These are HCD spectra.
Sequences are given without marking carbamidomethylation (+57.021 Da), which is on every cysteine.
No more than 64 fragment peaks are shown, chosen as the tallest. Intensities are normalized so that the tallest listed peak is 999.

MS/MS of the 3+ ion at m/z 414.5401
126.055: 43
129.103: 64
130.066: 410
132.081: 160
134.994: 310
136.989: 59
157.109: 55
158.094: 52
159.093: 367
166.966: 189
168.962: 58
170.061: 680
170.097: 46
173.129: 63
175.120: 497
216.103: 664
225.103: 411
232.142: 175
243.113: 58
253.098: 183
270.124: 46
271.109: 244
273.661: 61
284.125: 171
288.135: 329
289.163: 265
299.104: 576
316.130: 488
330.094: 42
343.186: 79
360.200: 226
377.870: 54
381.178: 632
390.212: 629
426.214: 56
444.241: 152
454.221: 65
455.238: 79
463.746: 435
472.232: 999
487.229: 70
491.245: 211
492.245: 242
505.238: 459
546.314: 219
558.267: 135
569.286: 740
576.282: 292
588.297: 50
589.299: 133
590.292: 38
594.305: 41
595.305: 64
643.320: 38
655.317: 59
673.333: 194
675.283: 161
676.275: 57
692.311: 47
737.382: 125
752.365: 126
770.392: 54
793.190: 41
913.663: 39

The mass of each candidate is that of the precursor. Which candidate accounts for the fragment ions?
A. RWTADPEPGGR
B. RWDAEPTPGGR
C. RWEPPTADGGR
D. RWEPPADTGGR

Answer: D (RWEPPADTGGR). The matched b and y ions number 5 for A, 4 for B, 9 for C and 12 for D.

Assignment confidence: 99%
Annotation: {"157.109": "y1-H2O", "158.094": "y1-NH3", "159.093": "Imm-W", "175.120": "y1", "232.142": "y2", "284.125": "int PAD", "288.135": "int WE-CO", "289.163": "y3", "316.130": "int WE", "343.186": "b2", "381.178": "int PPAD", "390.212": "y4", "444.241": "a3", "454.221": "b3-H2O", "472.232": "b3", "487.229": "y5-H2O", "505.238": "y5", "558.267": "y6-H2O", "569.286": "b4", "576.282": "y6", "655.317": "y7-H2O", "673.333": "y7", "737.382": "b6", "752.365": "y8-H2O", "770.392": "y8"}